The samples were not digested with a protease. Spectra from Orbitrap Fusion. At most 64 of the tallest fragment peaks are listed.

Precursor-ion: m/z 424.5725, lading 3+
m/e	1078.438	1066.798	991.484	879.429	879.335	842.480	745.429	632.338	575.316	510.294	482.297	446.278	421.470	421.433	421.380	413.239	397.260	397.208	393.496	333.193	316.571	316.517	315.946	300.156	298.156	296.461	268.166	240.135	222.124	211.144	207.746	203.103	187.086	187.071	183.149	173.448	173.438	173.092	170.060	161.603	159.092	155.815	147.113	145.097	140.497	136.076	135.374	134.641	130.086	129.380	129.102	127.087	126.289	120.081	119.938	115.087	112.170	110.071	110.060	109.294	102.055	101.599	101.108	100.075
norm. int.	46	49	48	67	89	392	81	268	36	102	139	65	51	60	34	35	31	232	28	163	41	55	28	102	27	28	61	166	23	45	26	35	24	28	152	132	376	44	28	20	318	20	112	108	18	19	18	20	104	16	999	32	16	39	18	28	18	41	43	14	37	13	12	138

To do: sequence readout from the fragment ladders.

At charge 3+, a precursor m/z of 424.5725 gives a neutral mass of 1270.696 Da.

Start at 19.018 (water plus a proton) and follow the y series from the C-terminus:
y1 147.113: +128.095 = K
y2 333.193: +186.080 = W
y3 446.278: +113.085 = L/I
y4 575.316: +129.038 = E
y5 632.338: +57.022 = G
y6 745.429: +113.091 = L/I
y7 842.480: +97.051 = P
Subtract the last y ion from the whole peptide (MH+): 429.22 = an open gap

From these steps alone: <429.22>PLGELWK. Mass does not tell L from I, so L stands for either.

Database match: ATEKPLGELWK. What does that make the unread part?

The gap of 429.22 is ATEK, calculated 429.222.
The whole peptide comes to 1270.692 Da, against 1270.696 measured.

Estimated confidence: almost certain, 99%
What each peak is: 101.108 immonium K, 102.055 immonium E, 129.102 y1-H2O, 130.086 y1-NH3, 145.097 a2, 147.113 y1, 159.092 immonium W, 173.092 b2, 268.166 internal-PLG, 300.156 internal-LGE, 333.193 y2, 397.208 internal-PLGE, 413.239 internal-LGEL, 446.278 y3, 510.294 internal-PLGEL, 575.316 y4, 632.338 y5, 745.429 y6, 842.480 y7